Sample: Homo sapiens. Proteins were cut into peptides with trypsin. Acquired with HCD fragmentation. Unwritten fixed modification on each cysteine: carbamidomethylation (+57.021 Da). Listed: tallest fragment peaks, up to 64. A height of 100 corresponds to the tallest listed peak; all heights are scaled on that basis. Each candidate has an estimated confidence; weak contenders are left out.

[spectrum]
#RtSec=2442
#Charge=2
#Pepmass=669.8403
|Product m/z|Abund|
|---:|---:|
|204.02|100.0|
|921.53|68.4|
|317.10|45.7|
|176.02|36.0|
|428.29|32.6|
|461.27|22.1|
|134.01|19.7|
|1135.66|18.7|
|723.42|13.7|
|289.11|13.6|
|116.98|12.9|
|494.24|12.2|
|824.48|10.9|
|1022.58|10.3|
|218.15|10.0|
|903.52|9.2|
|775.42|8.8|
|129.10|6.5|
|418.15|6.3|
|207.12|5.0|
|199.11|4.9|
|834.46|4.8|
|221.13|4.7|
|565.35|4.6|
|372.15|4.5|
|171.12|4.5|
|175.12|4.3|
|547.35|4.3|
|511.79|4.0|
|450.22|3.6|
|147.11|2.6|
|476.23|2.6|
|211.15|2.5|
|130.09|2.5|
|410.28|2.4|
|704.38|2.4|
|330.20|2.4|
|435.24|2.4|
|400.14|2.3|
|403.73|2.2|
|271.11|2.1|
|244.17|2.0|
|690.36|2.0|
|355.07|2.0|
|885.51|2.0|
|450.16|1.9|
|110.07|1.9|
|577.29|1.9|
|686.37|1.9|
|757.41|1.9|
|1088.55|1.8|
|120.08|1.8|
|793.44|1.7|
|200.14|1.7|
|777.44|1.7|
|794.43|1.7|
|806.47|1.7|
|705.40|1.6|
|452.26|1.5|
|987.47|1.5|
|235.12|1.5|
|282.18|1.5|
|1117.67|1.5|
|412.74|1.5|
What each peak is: 147.11 [y(1) +K], 218.15 [y(2) +A], 428.29 [y(4) +PL], 565.35 [y(5) +H], 723.42 [y(7) +GT], 824.48 [y(8) +T], 412.74 [y(8)++], 921.53 [y(9) +P], 461.27 [y(9)++], 1022.58 [y(10) +T], 511.79 [y(10)++], 1135.66 [y(11) +I], 129.10 [y(1)-H2O], 130.09 [y(1)-NH3], 200.14 [y(2)-H2O], 410.28 [y(4)-H2O], 806.47 [y(8)-H2O], 403.73 [y(8)-H2O++], 903.52 [y(9)-H2O], 452.26 [y(9)-H2O++], 282.18 [internal PLA], 494.24 [internal PTGTH], 110.07 [immonium H]
Possible sequences:
1. [+43.0058]-CITPTGTHPLAK | probable, 90%
Mods: carbamylation on the N-terminus; Theoretical neutral mass: 1337.6762 Da; Precursor mass error: -7.6 ppm; Cleavages seen: 9 of 11; Species: Homo sapiens; Precursor neutral mass: 1337.666 Da; Order taken from the database: G6-T7, P9-L10